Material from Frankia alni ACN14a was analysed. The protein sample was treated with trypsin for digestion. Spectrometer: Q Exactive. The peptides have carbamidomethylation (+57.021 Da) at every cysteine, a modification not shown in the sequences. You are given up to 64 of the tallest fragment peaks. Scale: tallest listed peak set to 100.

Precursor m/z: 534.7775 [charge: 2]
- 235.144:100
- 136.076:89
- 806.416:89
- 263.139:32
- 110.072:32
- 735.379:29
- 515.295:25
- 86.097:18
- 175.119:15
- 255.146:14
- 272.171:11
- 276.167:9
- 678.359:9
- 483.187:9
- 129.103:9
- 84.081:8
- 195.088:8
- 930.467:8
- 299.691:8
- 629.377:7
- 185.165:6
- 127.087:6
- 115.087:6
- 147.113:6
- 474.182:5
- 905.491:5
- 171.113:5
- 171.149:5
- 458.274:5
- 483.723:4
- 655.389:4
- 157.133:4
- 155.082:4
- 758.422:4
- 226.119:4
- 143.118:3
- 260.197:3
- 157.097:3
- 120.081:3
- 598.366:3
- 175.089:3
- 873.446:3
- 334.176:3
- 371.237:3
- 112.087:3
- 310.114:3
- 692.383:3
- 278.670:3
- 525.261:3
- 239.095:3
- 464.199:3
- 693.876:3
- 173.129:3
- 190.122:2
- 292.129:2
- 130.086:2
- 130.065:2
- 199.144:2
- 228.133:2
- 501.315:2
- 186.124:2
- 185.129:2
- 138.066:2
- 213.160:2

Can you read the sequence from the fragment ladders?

The precursor's neutral mass is 1067.540 Da, given m/z 534.7775 and charge 2+.

y ions read from the C-terminal end; the starting point is water plus a proton (19.018):
y1 175.119: +156.101 = R
y2 272.171: +97.052 = P
y3 371.237: +99.066 = V
y4 458.274: +87.037 = S
y5 515.295: +57.021 = G
y6 678.359: +163.064 = Y
y7 735.379: +57.020 = G
y8 806.416: +71.037 = A
y9 905.491: +99.075 = V
What is left from the last y ion to MH+: 163.06 = Y

b series, reading in from the N-terminus, initial value a proton (1.007):
b2 263.139: +262.132 = a mass that would fit V + Y
b3 334.176: +71.037 = A

Match = YVAGYGSVPR, mass (calc.) = 1067.540 Da.

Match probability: 0.99
Fragment matches:
112.087	immonium R-NH3
136.076	immonium Y
143.118	int. VA-CO
171.113	int. VA
175.119	y1
228.133	int. VAG
235.144	a2
255.146	y2-NH3
263.139	b2
272.171	y2
292.129	int. AGY
334.176	b3
371.237	y3
458.274	y4
515.295	y5
678.359	y6
735.379	y7
806.416	y8
905.491	y9